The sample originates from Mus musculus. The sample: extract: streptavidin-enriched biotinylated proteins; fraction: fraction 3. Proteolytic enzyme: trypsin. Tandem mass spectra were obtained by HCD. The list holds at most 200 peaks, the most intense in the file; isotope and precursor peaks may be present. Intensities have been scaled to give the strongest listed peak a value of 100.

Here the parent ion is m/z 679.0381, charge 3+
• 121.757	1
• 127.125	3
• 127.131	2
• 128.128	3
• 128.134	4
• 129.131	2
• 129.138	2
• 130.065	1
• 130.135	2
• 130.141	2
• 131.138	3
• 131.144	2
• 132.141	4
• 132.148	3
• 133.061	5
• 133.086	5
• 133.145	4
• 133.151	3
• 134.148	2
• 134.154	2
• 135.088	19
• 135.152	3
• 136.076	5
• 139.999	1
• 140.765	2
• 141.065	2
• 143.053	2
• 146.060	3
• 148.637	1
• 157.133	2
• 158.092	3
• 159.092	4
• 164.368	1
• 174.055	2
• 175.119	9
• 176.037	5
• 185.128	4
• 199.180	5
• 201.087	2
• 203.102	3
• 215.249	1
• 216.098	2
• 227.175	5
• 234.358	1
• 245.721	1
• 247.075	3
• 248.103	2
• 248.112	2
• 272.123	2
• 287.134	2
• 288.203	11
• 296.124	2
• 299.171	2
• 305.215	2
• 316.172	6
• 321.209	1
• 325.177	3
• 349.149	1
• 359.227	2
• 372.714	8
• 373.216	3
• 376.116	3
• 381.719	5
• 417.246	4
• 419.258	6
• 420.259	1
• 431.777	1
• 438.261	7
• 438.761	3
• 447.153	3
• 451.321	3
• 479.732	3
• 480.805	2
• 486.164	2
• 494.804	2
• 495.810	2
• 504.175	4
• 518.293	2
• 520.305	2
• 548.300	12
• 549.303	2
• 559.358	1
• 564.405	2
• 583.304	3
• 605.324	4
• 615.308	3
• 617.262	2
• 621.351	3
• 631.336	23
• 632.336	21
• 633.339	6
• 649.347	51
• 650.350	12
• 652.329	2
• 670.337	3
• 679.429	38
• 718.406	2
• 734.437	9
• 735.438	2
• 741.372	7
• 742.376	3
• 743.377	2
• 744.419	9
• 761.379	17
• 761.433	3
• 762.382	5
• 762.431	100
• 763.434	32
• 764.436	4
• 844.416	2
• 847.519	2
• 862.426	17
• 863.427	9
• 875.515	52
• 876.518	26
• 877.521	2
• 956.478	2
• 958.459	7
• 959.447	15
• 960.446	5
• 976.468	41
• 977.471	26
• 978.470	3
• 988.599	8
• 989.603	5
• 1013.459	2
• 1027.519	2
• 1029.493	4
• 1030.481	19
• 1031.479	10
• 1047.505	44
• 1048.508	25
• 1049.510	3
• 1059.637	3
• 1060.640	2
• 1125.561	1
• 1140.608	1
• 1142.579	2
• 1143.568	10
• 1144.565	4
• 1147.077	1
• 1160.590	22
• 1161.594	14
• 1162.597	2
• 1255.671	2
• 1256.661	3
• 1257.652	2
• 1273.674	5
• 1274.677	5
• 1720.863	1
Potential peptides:
* (+304.21)-NETIILANTENTELR - 99%
Mods: a TMTpro tag on the N-terminus
Theoretical neutral mass: 2034.0918 Da
Share of listed intensity explained: 75%
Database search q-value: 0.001
Taxon: Mus musculus
Precursor neutral mass: 2034.092 Da
Residues whose order the peaks leave open: E10-N11
Identified fragments:
127.125  reporter ion
127.131  reporter ion
128.128  reporter ion
128.134  reporter ion
129.131  reporter ion
129.138  reporter ion
130.135  reporter ion
130.141  reporter ion
131.138  reporter ion
131.144  reporter ion
132.141  reporter ion
132.148  reporter ion
133.145  reporter ion
133.151  reporter ion
134.148  reporter ion
134.154  reporter ion
135.152  reporter ion
157.133  int(LA-CO)
158.092  y1-NH3
175.119  y1
185.128  int(LA)
199.180  int(II-CO)
216.098  int(NT)
227.175  int(II)
287.134  int(ANT)
288.203  y2
299.171  int(LAN)
305.215  intact tag
417.246  y3
419.258  b1
420.259  b1 13C
479.732  y8-H2O++
518.293  y4
520.305  a2
548.300  b2
549.303  b2 13C
615.308  y5-NH3
621.351  a3
631.336  b3-H2O
649.347  b3
650.350  b3 13C
734.437  a4
735.438  a4 13C
761.379  y6
762.382  y6 13C
762.431  b4
763.434  b4 13C
764.436  b4 13C2
844.416  y7-H2O
847.519  a5
862.426  y7
863.427  y7 13C
875.515  b5
876.518  b5 13C
877.521  b5 13C2
958.459  y8-H2O
959.447  y8-NH3
960.446  y8-NH3 13C
976.468  y8
977.471  y8 13C
978.470  y8 13C2
988.599  b6
989.603  b6 13C
1029.493  y9-H2O
1030.481  y9-NH3
1031.479  y9-NH3 13C
1047.505  y9
1048.508  y9 13C
1049.510  y9 13C2
1059.637  b7
1060.640  b7 13C
1142.579  y10-H2O
1143.568  y10-NH3
1144.565  y10-NH3 13C
1160.590  y10
1161.594  y10 13C
1162.597  y10 13C2
1255.671  y11-H2O
1273.674  y11
1274.677  y11 13C